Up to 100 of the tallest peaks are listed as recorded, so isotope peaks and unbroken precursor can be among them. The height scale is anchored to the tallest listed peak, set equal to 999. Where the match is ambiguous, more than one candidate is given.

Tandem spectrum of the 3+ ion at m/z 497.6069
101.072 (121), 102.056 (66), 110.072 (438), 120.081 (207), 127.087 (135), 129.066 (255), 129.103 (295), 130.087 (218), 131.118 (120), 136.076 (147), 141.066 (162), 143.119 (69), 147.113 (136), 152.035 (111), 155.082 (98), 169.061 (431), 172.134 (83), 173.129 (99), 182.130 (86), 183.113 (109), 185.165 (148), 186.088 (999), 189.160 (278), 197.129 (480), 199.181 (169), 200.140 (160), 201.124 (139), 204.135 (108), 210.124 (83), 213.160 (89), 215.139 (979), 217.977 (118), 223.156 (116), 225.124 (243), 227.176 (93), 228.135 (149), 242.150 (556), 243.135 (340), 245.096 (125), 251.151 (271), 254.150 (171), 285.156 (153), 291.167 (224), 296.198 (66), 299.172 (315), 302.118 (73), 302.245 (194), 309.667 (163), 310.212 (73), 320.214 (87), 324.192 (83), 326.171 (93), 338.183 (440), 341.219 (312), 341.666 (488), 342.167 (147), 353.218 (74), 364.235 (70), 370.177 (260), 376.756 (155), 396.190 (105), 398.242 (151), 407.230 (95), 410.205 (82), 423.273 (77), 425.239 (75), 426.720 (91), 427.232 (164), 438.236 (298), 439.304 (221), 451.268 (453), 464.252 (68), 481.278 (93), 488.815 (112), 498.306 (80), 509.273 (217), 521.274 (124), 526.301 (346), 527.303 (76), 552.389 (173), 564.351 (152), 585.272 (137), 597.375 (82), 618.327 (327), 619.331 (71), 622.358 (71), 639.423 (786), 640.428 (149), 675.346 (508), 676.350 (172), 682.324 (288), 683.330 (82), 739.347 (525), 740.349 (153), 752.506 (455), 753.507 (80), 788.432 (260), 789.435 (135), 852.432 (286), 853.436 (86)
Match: GQIQVILGPM(ox)FSGK (confidence 0.99)
PTMs: oxidation on M10; Calculated mass: 1489.7963 Da; Precursor error: +1.7 ppm; Taxon: Homo sapiens; Order taken from the database: G1-Q2
Peaks accounted for: 101.07 = Imm-Q; 120.08 = Imm-F; 129.10 = y1-H2O; 130.09 = y1-NH3; 147.11 = y1; 169.06 = b2-NH3; 186.09 = b2; 204.14 = y2; 291.17 = y3; 299.17 = b3; 302.12 = int(GPM(ox)); 309.67 = y6-CH4SO 2+; 341.22 = int(IQV); 341.67 = y6 2+; 342.17 = y6 2+ iso1; 370.18 = y7 2+; 410.21 = b4-NH3; 426.72 = y8 2+; 427.23 = b4; 438.24 = y4; 498.31 = a5; 509.27 = b5-NH3; 521.27 = y5-CH4SO; 526.30 = b5; 527.30 = b5 iso1; 585.27 = y5; 618.33 = y6-CH4SO; 619.33 = y6-CH4SO iso1; 622.36 = b6-NH3; 675.35 = y7-CH4SO; 676.35 = y7-CH4SO iso1; 682.32 = y6; 683.33 = y6 iso1; 739.35 = y7; 740.35 = y7 iso1; 788.43 = y8-CH4SO; 789.44 = y8-CH4SO iso1; 852.43 = y8; 853.44 = y8 iso1

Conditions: The sample originates from Homo sapiens. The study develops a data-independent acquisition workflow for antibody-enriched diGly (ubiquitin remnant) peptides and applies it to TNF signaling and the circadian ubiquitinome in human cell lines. Sample details: strain: U2OS; material: cells; treatment: MG132 (proteasome inhibitor); dose: 10 µM; time: 4 h; medium: DMEM with 10% fetal bovine serum; extract: diGly (K-ε-GG) antibody enrichment; fraction: pool P2. Digestion: trypsin. Recorded with HCD fragmentation (instrument: Q Exactive).